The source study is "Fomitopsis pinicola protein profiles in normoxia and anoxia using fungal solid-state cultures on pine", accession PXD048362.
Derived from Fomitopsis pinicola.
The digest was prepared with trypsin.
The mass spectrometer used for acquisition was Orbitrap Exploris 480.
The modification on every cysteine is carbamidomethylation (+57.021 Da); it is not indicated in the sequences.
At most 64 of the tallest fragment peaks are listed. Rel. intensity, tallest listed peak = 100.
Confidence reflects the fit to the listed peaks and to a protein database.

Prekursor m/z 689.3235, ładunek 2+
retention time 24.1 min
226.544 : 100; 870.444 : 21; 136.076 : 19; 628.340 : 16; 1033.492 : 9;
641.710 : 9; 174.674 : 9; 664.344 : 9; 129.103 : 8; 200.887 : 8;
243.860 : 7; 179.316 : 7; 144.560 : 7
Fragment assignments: y(5) = 628.340, y(8) = 870.444, y(9) = 1033.492, imm. Y = 136.076
Suggested sequence: TDQYGGQPLENR
Probability: 90%
Modifications: none
Calculated monoisotopic mass: 1376.6321 Da
Precursor mass error: +0.3 ppm
Intensity explained: 28%
Bonds covered: 3 of 11
Order not fixed by the main ion series: T1-Q3, G5-Q7, P8-R12